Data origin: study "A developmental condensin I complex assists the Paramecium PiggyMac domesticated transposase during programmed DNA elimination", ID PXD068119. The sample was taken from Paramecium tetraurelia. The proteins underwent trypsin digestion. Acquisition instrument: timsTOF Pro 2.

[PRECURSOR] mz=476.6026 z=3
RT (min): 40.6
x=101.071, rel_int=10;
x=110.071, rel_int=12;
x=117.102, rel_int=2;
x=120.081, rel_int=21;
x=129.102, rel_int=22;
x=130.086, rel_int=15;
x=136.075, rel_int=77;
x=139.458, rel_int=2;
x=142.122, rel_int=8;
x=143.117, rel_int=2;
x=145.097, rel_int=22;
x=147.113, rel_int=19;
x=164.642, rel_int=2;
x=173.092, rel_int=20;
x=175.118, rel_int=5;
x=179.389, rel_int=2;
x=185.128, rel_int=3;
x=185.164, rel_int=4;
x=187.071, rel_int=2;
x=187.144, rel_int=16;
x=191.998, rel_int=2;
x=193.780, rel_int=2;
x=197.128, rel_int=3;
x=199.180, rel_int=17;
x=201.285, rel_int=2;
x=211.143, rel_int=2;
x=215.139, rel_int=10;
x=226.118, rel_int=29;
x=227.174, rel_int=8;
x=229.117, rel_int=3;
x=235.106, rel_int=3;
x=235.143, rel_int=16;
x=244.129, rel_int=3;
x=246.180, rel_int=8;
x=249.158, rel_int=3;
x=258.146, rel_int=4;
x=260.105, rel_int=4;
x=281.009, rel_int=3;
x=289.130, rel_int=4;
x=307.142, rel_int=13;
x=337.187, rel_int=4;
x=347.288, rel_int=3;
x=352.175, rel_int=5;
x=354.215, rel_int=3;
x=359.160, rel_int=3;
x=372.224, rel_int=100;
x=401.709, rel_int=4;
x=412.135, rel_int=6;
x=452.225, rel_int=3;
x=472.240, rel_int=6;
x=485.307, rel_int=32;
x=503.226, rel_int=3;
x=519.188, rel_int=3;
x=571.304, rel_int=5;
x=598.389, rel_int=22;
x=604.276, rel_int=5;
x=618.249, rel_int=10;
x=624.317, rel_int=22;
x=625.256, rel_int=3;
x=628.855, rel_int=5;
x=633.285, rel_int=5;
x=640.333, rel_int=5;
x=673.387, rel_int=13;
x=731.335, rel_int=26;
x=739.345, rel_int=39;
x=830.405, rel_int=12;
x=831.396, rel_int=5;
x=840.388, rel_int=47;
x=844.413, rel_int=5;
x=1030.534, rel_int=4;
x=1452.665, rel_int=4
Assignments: 372.224 [y3] | 485.307 [y4] | 731.335 [b6] | 129.102 [y1-H2O] | 598.389 [y5] | 147.113 [y1] | 130.086 [y1-NH3] | 830.405 [b7] | 618.249 [b5] | 101.071 [Imm-Q] | 472.240 [internal-KDDL] | 260.105 [b2] | 258.146 [y2-NH3] | 503.226 [b4] | 354.215 [y3-H2O] | 519.188 [internal-C[Carbamidomethyl]KDD]
Suggested sequence: VC[Carbamidomethyl]KDDLVILPQK
Posterior probability: 99%
Next best: n/a
Calculated mass: 1426.7854 Da
Backbone bonds with an ion: 8 of 11
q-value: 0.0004
Order not fixed by the main ion series: V1-C2, K3-D4, P10-Q11